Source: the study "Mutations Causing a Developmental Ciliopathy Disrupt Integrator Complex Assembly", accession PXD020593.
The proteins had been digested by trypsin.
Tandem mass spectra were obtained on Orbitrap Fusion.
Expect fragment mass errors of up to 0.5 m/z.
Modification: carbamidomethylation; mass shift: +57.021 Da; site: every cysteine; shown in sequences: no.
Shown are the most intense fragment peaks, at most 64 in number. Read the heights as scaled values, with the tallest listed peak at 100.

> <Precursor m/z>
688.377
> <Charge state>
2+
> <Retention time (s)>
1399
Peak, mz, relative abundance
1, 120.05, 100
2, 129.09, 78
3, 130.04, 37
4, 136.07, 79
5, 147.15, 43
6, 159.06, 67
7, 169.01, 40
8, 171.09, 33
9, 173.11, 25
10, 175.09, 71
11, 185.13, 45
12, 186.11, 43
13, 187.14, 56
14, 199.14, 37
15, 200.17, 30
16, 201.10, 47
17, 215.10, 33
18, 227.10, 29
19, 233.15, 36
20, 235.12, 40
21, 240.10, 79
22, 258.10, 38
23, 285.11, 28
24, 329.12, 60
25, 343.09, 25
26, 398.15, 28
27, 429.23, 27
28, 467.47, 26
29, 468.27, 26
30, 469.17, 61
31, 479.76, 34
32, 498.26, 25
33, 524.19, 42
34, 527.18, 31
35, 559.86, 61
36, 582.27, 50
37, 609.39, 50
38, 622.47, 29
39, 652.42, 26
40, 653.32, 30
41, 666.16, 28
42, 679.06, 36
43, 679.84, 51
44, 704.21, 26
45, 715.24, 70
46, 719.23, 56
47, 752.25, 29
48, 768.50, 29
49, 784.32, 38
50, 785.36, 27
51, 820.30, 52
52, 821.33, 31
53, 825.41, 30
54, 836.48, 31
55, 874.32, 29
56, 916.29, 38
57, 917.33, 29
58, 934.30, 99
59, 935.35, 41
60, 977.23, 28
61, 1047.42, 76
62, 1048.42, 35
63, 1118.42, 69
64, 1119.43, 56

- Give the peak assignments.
  * 120.05 = F immonium
* 934.30 = y7
* 240.10 = b3-H2O
* 1047.42 = y8
* 175.09 = y1
* 1118.42 = y9
* 159.06 = b2
* 559.86 = y9++
* 469.17 = y3
* 329.12 = b4
* 719.23 = y5
* 1119.43 = y9 isotope
* 820.30 = y6
* 582.27 = y4
* 609.39 = y10++
* 524.19 = y8++
* 935.35 = y7 isotope
* 258.10 = b3
* 679.06 = precursor-H2O++
* 1048.42 = y8 isotope
* 821.33 = y6 isotope
* 653.32 = y11++

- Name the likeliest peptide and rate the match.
  ASVALNTHLFFR (confident, 99%)

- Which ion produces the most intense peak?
  mz=120.05; ion=F immonium; description=the immonium ion of phenylalanine

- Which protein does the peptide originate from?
  Exosome complex exonuclease RRP44 (Dis3-RA, I1WYH0, Drosophila melanogaster), residues 862 to 873; number of other genes with the same peptide: 1.

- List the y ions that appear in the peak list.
  y1, y3, y4, y5, y6, y7, y8, y9, y10 and y11.

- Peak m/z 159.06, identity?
  m/z 159.06 is due to b2, that is, the first 2 residues (AS), charge 1+.